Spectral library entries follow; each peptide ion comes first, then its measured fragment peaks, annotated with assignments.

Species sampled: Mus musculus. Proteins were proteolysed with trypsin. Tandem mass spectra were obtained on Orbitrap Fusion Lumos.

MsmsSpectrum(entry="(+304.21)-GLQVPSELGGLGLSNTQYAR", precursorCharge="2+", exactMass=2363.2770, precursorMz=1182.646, ms2=[(125.106,1),(146.050,2),(160.647,2),(175.118,7,"y1"),(178.309,2),(230.170,8),(233.180,2),(305.213,4,"whole tag"),(342.780,2),(362.235,14,"b1"),(373.209,2),(392.190,2,"y3-NH3"),(409.218,2,"y3"),(447.325,12,"a2"),(475.319,26,"b2"),(492.345,4),(537.273,3,"y4"),(575.382,11,"a3"),(603.378,75,"b3"),(622.692,2),(638.320,3,"y5"),(674.451,20,"a4"),(701.432,2),(702.446,55,"b4"),(752.367,3,"y6"),(791.374,2),(839.400,5,"y7"),(969.234,2),(1009.508,7,"y9"),(1015.576,5,"b7"),(1064.478,2),(1075.602,2),(1097.888,2),(1119.656,4),(1126.572,2),(1129.668,4),(1174.141,3,"parent-NH3++"),(1179.609,3,"y11"),(1219.609,3,"y12-NH3"),(1236.630,11,"y12"),(1298.919,2),(1349.716,6,"y13"),(1350.716,17),(1454.984,2),(1468.750,2),(1526.895,3),(1566.794,5),(1645.826,10,"y16-NH3"),(1662.838,38,"y16"),(1663.843,100),(1664.104,4),(1761.905,4,"y17"),(1762.909,16),(1872.952,2,"y18-NH3"),(1890.966,8),(2348.271,10)])
Confidence: secure

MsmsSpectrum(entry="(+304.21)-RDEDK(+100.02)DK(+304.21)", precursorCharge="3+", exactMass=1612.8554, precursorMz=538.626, ms2=[(110.071,4),(154.086,3),(173.149,3),(175.119,4),(184.097,6),(230.170,16),(232.177,6),(252.682,2),(288.675,6,"b2++"),(305.215,16,"whole tag"),(321.208,4),(323.225,11),(339.199,3),(348.256,2),(353.197,7,"b3++"),(374.717,4),(376.252,7),(388.289,11),(404.284,3),(425.804,3),(425.833,2),(444.290,2),(445.274,6),(451.320,26,"y1"),(461.308,3),(463.284,5),(474.755,3),(498.240,3),(505.828,9),(524.762,2,"b5++"),(528.274,2),(546.321,5),(559.316,4,"b2-NH3"),(564.331,5),(566.348,21,"y2"),(576.342,7,"b2"),(631.321,2),(642.672,2),(660.279,4),(661.343,2),(694.443,9),(705.390,3,"b3"),(713.859,2),(726.868,15),(741.873,3),(782.491,2),(794.458,11,"y3"),(802.405,3,"b4-H2O"),(803.387,8,"b4-NH3"),(820.413,65,"b4"),(844.370,2),(850.521,3),(909.493,3,"y4"),(915.514,2),(918.530,2),(921.490,2),(1004.414,4),(1006.426,2),(1011.652,39),(1038.518,2),(1063.533,4),(1075.643,84),(1081.546,8),(1163.551,36,"b6"),(1181.564,21),(1193.577,5),(1195.581,3),(1199.610,3),(1201.599,4),(1205.608,6),(1223.561,3),(1228.578,3),(1233.592,2),(1249.577,2),(1277.585,3),(1280.580,3),(1284.678,3),(1287.617,3),(1291.589,8),(1295.596,16),(1299.611,7),(1303.624,9),(1305.626,13),(1309.657,6),(1324.594,5),(1327.605,3),(1333.625,4),(1336.687,5),(1352.712,10),(1366.676,3),(1377.624,2),(1381.690,3),(1384.705,12),(1435.713,6),(1453.729,33),(1483.730,7),(1487.741,3),(1496.830,4),(1513.848,100),(1594.800,8)])
Confidence: probable

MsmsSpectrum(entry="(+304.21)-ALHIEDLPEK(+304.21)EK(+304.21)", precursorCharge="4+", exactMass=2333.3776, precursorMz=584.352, ms2=[(110.071,33,"Imm-H"),(120.080,2),(175.118,3),(183.148,6,"int. LP-CO"),(199.107,2,"int. PE-CO"),(211.143,7,"int. LP"),(223.155,2,"int. LH-CO"),(227.102,1,"int. PE"),(230.169,4),(233.179,3),(243.133,3,"int. IE"),(245.076,1,"int. ED"),(247.128,1),(251.150,2,"int. LH"),(305.213,6,"whole tag"),(313.198,2),(323.224,3),(327.118,5),(348.121,2),(348.255,2,"a1"),(356.245,3),(358.159,6,"int. IED"),(365.202,1),(376.250,11,"b1"),(388.287,4),(407.586,2),(418.296,2),(420.766,2),(429.263,2),(438.269,12),(440.202,3),(451.318,19,"y1"),(461.339,3,"a2"),(483.198,1),(483.270,2,"b6-H2O++"),(488.330,3),(489.333,57,"b2"),(489.375,2),(491.774,3),(495.215,2,"int. HIED"),(542.320,1),(552.310,16),(562.351,3,"y2-H2O"),(580.357,8,"y2"),(598.397,14,"a3"),(608.299,2),(619.379,8),(625.387,2),(626.392,100,"b3"),(631.407,7),(636.291,1),(665.393,4),(675.921,1),(677.729,1),(721.756,1),(725.086,3),(733.432,2),(739.475,14,"b4"),(750.391,1),(778.475,2),(788.441,3,"int. PEK(+304.21)E"),(797.951,3),(803.440,1),(806.454,2),(868.517,16,"b5"),(903.894,1),(923.526,1,"y10++"),(938.027,1),(983.544,86,"b6"),(1006.565,2),(1007.551,5),(1012.659,10,"y3"),(1033.475,1),(1066.625,1),(1068.629,5,"a7"),(1077.615,7),(1096.625,11,"b7"),(1110.623,1),(1141.701,9,"y4"),(1149.649,6),(1167.190,2),(1190.698,1),(1195.716,2),(1197.720,2),(1238.740,2),(1238.754,98,"y5"),(1305.720,2),(1309.735,2),(1311.735,2),(1351.837,16,"y6"),(1435.776,3),(1466.863,12,"y7"),(1532.823,1),(1552.860,1),(1595.903,25,"y8"),(1708.983,9,"y9"),(1846.043,2,"y10"),(2105.208,2),(2174.240,7),(2316.360,3)])
Confidence: secure

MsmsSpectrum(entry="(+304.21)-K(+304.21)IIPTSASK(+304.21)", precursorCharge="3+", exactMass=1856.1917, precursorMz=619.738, ms2=[(110.071,4),(159.076,3,"int. SA"),(171.076,2),(171.113,2),(173.149,2),(175.118,4),(187.071,11),(230.170,23),(232.176,3),(248.193,2),(258.108,2),(296.200,2),(300.118,6),(304.027,2),(305.214,14,"whole tag"),(316.170,2),(322.241,2),(323.224,6),(355.265,6),(368.765,2),(373.134,2),(388.288,8),(413.147,2),(418.298,2),(425.307,5),(451.319,28,"y1"),(460.351,2),(477.299,2),(481.844,6),(508.350,3),(538.352,20,"y2"),(548.336,2),(567.399,2),(577.384,2),(580.393,4),(590.315,2),(598.388,4),(602.182,2),(609.389,11,"y3"),(614.068,2,"parent-NH3+++"),(621.435,2),(624.910,4,"b6++"),(660.428,3,"b7++"),(662.879,2),(665.361,3),(667.485,3),(690.461,2),(693.476,5),(695.428,3,"b8-NH3++"),(695.441,2),(696.424,18,"y4"),(704.449,3),(709.518,2,"a1"),(734.389,2),(734.522,2),(736.508,2),(737.400,2),(737.516,45,"b1"),(752.461,6),(775.555,2),(778.564,2),(797.469,11,"y5"),(802.550,4),(806.561,9),(807.453,2),(813.515,2),(822.605,20,"a2"),(835.554,2),(848.534,6),(850.601,75,"b2"),(867.488,2),(876.513,5,"y6-H2O"),(893.516,2),(894.521,100,"y6"),(935.689,24,"a3"),(963.684,94,"b3"),(1006.663,2),(1007.605,10,"y7"),(1079.663,2),(1081.633,3),(1083.637,4),(1120.688,6,"y8"),(1161.782,9,"b5"),(1237.805,7),(1319.860,2,"b7"),(1397.877,3),(1470.909,2),(1528.955,2),(1530.946,2),(1534.928,4),(1540.946,3),(1542.947,10),(1544.952,12),(1546.966,19),(1552.991,5),(1576.968,2),(1628.032,6),(1697.061,15),(1701.075,38),(1702.920,3)])
Confidence: secure

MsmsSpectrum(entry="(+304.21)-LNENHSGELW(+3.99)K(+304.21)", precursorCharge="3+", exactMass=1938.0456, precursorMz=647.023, ms2=[(110.071,64,"Imm-H"),(145.060,2,"int. SG"),(174.055,5),(179.092,1),(207.087,2,"int. HS-H2O"),(224.114,3,"int. NH-CO"),(225.098,6,"int. HS"),(230.170,15),(232.177,3),(235.082,2),(244.092,2,"int. NE"),(252.109,4,"int. NH"),(274.103,7,"int. SGE"),(304.166,1,"int. LW(+3.99)"),(305.214,16,"whole tag"),(323.225,2),(387.187,2,"int. SGEL"),(388.288,9),(390.303,4,"a1"),(411.162,4,"int. HSGE"),(418.298,18,"b1"),(433.742,4),(447.740,2,"b5-H2O++"),(450.317,2),(451.319,59,"y1"),(495.193,2,"int. NENH"),(504.345,2,"a2"),(506.325,6),(524.247,1),(525.205,2),(532.341,17,"b2"),(546.356,1),(548.372,4),(570.290,3),(592.794,2),(599.359,1),(623.381,2,"y2-H2O"),(624.367,14,"y2-NH3"),(633.389,7,"a3"),(641.394,56,"y2"),(649.343,2),(660.387,2),(661.383,34,"b3"),(678.410,8),(730.403,2),(747.431,13,"a4"),(754.478,32,"y3"),(757.414,2,"b4-H2O"),(774.423,3),(775.426,100,"b4"),(798.407,2),(849.453,2),(865.510,2,"y4-H2O"),(867.448,2),(867.464,19),(883.520,7,"y4"),(884.491,23,"a5"),(895.460,10,"b5-NH3"),(912.484,37,"b5"),(922.529,2,"y5-H2O"),(936.486,3),(940.540,35,"y5"),(953.510,5),(964.481,3),(971.523,12,"a6"),(981.506,10,"b6-H2O"),(999.517,23,"b6"),(1009.558,4,"y6-H2O"),(1021.503,3),(1027.572,30,"y6"),(1030.462,2),(1038.527,16,"b7-H2O"),(1056.538,15,"b7"),(1122.548,3),(1140.564,7),(1146.620,4,"y7-H2O"),(1150.545,4),(1157.585,17,"a8"),(1164.631,9,"y7"),(1167.570,8,"b8-H2O"),(1168.553,2,"b8-NH3"),(1185.580,46,"b8"),(1226.610,2),(1244.621,2),(1253.655,2),(1279.766,2),(1298.666,13,"b9"),(1315.690,6),(1488.739,5,"b10"),(1504.738,2,"y10-NH3"),(1521.756,2,"y10"),(1600.756,2),(1616.771,2),(1624.795,2),(1634.842,2),(1743.887,3),(1760.897,4),(1777.911,4),(1904.019,4),(1921.041,5)])
Confidence: probable